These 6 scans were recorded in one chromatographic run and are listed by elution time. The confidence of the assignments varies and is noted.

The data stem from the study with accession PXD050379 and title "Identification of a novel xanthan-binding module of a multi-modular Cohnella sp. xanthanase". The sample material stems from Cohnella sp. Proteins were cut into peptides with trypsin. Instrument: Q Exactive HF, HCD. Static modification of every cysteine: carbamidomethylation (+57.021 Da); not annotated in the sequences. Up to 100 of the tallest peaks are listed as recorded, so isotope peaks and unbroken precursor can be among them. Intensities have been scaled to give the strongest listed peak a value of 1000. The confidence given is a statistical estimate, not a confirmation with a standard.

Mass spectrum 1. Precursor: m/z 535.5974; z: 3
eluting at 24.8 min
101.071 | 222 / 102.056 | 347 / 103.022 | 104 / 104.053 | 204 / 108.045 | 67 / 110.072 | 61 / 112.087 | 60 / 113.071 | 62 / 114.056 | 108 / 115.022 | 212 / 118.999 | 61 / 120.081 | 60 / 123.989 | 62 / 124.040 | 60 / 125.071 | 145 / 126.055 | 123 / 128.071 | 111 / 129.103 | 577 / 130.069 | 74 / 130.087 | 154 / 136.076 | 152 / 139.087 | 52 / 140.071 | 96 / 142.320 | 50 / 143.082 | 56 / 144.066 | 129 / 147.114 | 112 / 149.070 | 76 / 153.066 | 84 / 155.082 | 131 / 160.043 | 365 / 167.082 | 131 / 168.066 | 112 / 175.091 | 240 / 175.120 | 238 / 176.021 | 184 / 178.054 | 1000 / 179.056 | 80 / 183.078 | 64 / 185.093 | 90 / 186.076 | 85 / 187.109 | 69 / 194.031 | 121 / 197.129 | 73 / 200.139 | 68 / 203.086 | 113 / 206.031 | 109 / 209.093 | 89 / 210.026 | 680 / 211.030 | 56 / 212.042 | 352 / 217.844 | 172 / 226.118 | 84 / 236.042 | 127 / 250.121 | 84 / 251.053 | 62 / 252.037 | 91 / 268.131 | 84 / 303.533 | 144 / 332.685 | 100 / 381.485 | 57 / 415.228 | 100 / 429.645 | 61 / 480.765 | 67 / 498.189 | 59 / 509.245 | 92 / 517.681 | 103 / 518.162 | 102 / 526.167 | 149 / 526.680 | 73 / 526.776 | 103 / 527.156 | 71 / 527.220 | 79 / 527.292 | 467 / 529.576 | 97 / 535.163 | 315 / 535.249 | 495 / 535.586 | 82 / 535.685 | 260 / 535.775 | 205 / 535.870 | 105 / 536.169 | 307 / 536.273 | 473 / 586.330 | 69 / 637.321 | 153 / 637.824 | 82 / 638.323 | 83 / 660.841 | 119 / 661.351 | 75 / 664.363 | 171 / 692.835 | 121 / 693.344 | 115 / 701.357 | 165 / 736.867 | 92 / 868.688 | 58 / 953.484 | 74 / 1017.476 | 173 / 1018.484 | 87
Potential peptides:
1. MAQGAKP(+15.99)GEGGQLMGR selected as M+1 [low]
2. MAQGAKPGEGGQLM(+15.99)GR selected as M+1 [very low]
Observed mass: 1603.770 Da (M+1 peak)
Assignments under the best match: y1 at 175.120, y6 at 661.351, y10 at 1017.476, y10++ at 509.245, y13++ at 637.321, y14++ at 701.357, y15++ at 736.867, b2 at 203.086, y14-NH3++ at 692.835, a2 at 175.091, p-NH3+++ at 529.576, imm(Q) at 101.071, imm(E) at 102.056, imm(M) at 104.053, imm(R-NH3) at 112.087, y13++ isotope at 637.824, y13++ 2nd isotope at 638.323, y10 isotope at 1018.484

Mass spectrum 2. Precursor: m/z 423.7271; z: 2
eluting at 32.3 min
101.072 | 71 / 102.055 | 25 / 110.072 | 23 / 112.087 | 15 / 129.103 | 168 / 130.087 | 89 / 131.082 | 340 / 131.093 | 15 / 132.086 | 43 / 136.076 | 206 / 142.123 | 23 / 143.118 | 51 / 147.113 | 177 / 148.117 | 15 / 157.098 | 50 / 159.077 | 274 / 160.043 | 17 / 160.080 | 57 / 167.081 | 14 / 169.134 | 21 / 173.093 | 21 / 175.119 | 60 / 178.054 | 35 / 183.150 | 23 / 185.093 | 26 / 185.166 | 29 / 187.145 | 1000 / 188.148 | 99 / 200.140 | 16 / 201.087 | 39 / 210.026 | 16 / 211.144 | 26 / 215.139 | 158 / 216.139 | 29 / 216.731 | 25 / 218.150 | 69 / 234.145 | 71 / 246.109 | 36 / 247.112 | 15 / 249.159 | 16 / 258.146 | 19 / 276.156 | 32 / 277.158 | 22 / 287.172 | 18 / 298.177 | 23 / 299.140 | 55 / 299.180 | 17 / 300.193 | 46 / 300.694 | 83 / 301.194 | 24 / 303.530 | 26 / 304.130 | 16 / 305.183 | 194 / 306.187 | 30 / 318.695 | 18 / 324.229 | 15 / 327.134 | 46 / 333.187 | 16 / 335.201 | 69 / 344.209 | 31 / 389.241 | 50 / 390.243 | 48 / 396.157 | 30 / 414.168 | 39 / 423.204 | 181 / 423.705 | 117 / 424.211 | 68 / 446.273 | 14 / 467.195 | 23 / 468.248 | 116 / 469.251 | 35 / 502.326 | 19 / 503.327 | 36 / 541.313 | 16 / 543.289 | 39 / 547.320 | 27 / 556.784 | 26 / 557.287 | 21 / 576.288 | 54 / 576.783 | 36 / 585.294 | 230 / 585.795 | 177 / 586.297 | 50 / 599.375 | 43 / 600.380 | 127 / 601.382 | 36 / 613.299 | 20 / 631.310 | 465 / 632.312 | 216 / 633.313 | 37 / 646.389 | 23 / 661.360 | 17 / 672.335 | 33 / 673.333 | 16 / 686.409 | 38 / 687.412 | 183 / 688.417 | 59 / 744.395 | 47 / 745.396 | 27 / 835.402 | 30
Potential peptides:
1. TLYYSAK selected as M+1 [high]
Molecular formula: C40H60N8O12 | Calculated mass: 844.4331 Da | Matched intensity: 57% | Observed mass: 845.440 Da (M+1 peak)
Assignments: y1 at 147.113, y2 at 218.150, y3 at 305.183, y4 at 468.248, y5 at 631.310, y6 at 744.395, b2 at 215.139, y1-H2O at 129.103, y1-NH3 at 130.087, y2-H2O at 200.140, y3-H2O at 287.172, y5-H2O at 613.299, a2 at 187.145, int(SA-CO) at 131.082, int(SA) at 159.077, int(LY-CO) at 249.159, int(LY) at 277.158, int(YY-CO) at 299.140, int(YY) at 327.134, int(YYS-H2O) at 396.157, int(YYS) at 414.168, imm(Y) at 136.076, int(SA-CO) isotope at 132.086, y1 isotope at 148.117, int(SA) isotope at 160.080, a2 isotope at 188.148, y3 isotope at 306.187, y4 isotope at 469.251, y5 isotope at 632.312, y5 2nd isotope at 633.313, y6 isotope at 745.396

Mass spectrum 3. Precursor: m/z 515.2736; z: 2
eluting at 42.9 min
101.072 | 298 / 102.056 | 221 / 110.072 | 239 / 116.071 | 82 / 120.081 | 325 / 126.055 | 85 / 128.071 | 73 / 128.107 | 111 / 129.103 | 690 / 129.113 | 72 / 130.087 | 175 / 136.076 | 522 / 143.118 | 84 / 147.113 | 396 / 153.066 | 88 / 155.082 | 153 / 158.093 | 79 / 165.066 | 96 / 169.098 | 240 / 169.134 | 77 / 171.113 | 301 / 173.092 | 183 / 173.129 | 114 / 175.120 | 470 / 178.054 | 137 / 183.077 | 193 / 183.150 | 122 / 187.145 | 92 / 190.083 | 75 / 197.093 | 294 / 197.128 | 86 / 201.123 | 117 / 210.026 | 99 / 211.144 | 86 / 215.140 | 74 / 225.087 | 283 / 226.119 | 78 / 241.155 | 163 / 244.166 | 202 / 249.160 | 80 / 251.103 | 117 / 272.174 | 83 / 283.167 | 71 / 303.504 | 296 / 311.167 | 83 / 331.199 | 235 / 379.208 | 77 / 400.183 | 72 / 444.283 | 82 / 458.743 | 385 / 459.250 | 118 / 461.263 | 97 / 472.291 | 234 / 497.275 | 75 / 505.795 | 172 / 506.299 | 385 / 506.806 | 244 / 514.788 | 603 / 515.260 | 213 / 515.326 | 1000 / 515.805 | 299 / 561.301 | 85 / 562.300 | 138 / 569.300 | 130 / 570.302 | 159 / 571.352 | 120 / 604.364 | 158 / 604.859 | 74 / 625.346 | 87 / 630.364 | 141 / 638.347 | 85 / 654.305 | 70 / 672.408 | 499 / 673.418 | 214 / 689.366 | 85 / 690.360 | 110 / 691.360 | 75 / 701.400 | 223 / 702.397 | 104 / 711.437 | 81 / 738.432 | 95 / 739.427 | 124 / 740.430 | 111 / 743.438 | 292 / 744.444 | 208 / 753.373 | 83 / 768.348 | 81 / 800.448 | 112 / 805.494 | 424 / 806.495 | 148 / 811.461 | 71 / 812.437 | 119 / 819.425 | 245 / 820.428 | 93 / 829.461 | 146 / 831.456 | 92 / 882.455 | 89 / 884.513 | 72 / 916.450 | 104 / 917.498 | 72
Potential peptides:
1. (+42.01)-ASQAWLSPK [fairly high]
Molecular formula: C47H72N12O14 | Calculated mass: 1028.5291 Da | Precursor mass error: +3.4 ppm | Matched intensity: 18% | Observed mass: 1028.533 Da
Assignments: y1 at 147.113, y2 at 244.166, y3 at 331.199, y4 at 444.283, y5 at 630.364, y6 at 701.400, y7 at 829.461, b4 at 400.183, y1-H2O at 129.103, y1-NH3 at 130.087, y7-NH3 at 812.437, b2-H2O at 183.077, a2 at 173.092, imm(Q) at 101.072

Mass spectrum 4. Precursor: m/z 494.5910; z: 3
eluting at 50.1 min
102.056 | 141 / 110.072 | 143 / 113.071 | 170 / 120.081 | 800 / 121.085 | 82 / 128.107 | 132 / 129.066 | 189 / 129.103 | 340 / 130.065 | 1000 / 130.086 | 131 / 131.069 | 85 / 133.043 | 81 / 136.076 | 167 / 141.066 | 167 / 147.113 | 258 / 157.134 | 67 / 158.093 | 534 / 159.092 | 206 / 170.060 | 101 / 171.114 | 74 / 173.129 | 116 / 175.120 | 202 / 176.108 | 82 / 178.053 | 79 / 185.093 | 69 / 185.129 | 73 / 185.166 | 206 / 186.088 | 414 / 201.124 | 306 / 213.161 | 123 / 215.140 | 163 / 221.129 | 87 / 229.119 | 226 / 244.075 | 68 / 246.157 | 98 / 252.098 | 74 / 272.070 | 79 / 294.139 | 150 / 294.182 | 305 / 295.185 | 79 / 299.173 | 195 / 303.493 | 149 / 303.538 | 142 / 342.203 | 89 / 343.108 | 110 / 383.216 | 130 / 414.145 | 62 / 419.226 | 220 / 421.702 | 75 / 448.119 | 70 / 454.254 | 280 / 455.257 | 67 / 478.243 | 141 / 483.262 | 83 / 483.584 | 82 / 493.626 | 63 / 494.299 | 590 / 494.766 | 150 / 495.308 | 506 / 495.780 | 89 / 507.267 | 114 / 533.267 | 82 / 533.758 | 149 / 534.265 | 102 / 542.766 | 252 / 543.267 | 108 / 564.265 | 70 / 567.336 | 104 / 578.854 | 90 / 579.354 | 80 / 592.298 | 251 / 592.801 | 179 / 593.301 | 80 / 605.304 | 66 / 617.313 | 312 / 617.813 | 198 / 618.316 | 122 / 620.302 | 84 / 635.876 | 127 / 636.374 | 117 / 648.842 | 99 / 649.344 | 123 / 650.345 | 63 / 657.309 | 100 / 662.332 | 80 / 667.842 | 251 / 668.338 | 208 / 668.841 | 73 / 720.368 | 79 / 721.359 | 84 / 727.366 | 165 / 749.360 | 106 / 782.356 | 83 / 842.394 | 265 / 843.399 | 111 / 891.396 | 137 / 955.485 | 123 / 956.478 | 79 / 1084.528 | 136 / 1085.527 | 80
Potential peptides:
1. NALVEIDCIAHR(+14.02)G [fairly high]
Molecular formula: C62H104N20O20S | Calculated mass: 1480.7456 Da | Precursor mass error: +3.7 ppm | Matched intensity: 29% | Observed mass: 1480.751 Da
Assignments: y2 at 246.157, y3 at 383.216, y4 at 454.254, y5 at 567.336, y6 at 727.366, y7 at 842.394, y7++ at 421.702, y8 at 955.485, y8++ at 478.243, y9 at 1084.528, y9++ at 542.766, y10++ at 592.298, y11++ at 648.842, b2 at 186.088, b3 at 299.173, y9-H2O++ at 533.758, a2 at 158.093, int(LVE) at 342.203, imm(E) at 102.056, imm(H) at 110.072, imm(C(cam)) at 133.043, y4 isotope at 455.257, y9-H2O++ isotope at 534.265, y9++ isotope at 543.267, y10++ isotope at 592.801, y10++ 2nd isotope at 593.301, y11++ isotope at 649.344, y7 isotope at 843.399, y9 isotope at 1085.527

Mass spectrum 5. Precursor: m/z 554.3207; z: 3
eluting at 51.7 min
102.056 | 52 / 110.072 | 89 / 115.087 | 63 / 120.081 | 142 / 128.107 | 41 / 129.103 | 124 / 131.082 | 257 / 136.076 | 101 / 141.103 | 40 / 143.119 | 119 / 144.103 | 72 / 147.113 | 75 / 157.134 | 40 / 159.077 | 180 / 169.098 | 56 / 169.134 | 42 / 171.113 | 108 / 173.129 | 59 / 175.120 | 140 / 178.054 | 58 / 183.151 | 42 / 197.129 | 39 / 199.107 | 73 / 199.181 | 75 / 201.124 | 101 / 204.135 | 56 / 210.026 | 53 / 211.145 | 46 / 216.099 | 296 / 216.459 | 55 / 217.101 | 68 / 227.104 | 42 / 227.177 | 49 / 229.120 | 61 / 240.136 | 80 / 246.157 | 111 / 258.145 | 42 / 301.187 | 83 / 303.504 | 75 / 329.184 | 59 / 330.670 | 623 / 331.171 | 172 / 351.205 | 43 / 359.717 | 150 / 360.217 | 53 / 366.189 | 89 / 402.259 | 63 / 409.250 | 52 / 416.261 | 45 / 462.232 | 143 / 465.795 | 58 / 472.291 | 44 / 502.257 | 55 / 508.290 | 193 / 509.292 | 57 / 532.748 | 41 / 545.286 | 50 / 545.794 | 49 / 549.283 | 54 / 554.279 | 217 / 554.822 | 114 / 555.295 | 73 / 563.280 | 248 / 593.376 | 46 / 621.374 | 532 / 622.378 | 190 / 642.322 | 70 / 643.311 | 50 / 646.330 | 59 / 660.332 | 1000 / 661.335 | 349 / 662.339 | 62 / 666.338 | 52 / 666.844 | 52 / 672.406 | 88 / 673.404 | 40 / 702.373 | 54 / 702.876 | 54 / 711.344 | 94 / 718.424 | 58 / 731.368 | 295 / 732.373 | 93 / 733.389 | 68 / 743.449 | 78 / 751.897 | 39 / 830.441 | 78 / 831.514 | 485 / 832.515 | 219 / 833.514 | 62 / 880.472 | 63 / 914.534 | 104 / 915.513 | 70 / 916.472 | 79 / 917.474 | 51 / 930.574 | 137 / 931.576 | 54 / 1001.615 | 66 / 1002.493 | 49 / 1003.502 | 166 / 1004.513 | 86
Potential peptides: not identified
Observed mass: 1659.940 Da

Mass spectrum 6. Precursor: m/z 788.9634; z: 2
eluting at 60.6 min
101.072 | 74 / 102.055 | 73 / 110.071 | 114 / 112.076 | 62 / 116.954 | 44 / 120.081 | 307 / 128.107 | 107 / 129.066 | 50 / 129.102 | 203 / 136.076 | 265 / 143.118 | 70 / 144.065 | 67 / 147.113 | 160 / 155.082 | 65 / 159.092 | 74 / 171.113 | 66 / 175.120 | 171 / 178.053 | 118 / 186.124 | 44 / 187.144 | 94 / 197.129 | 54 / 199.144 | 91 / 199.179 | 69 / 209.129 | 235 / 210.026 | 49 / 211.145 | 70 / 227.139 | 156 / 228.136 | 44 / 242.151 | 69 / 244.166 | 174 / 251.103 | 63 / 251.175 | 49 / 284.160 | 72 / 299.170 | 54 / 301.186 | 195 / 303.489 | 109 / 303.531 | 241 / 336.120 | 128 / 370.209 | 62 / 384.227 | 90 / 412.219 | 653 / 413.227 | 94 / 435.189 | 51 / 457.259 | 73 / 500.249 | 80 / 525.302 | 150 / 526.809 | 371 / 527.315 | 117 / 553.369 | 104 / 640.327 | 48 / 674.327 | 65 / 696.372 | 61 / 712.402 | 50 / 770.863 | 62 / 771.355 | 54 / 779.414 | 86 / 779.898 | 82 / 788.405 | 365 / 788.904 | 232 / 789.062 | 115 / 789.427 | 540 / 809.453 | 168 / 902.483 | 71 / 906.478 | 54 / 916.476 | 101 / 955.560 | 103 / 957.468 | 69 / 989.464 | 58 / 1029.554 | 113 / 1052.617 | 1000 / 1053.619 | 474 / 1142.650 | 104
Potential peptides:
1. (+42.01)-LAGQLPPGFTPVLPK [fairly high]
Molecular formula: C76H121N17O19 | Calculated mass: 1575.9025 Da | Precursor mass error: +6.2 ppm | Matched intensity: 52% | Observed mass: 1575.912 Da
Assignments: y1 at 147.113, y2 at 244.166, y5 at 553.369, y9 at 955.560, y10 at 1052.617, y10++ at 526.809, b2 at 227.139, b3 at 284.160, b4 at 412.219, b5 at 525.302, y1-H2O at 129.102, b2-H2O at 209.129, b9-NH3 at 906.478, a1 at 128.107, a2 at 199.144, a4 at 384.227, int(AG) at 129.066, int(PG) at 155.082, int(PV) at 197.129, int(LP) at 211.145, int(QL) at 242.151, int(GQL) at 299.170, int(AGQL) at 370.209, int(PPGFT) at 500.249, imm(Q) at 101.072, imm(F) at 120.081, y10++ isotope at 527.315, y10 isotope at 1053.619